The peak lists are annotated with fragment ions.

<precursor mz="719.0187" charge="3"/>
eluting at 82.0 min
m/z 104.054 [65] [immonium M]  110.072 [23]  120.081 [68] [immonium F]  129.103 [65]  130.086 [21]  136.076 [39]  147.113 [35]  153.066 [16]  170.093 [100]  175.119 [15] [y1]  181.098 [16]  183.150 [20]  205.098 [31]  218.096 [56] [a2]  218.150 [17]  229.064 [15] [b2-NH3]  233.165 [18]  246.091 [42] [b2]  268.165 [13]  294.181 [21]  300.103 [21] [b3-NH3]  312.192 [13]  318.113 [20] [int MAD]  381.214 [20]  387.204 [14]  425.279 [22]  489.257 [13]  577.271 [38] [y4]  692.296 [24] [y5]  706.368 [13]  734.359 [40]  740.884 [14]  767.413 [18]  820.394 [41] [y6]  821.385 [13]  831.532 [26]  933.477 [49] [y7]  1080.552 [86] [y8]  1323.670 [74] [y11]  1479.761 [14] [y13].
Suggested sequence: NMADMLGVGSVFIKDESWR
Chance of being right: 99%
Competing matches: none found
Mods: none
Elemental formula: C94H147N25O29S2
Error: +4.9 ppm
Share of listed intensity explained: 49%
Source protein: Diaminopropionate ammonia-lyase (HMPREF9195_01607, A0AA87TG86)
Residues: 50-68
Precursor neutral mass: 2154.034 Da
Order not shown by the fragments: N1-M2, A3-L6, G7-V8, G9-V11, E16-W18

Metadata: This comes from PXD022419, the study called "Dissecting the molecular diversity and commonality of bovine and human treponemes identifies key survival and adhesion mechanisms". Sample conditions: material: cell pellet. For digestion, trypsin was used. Which instrument? Q Exactive.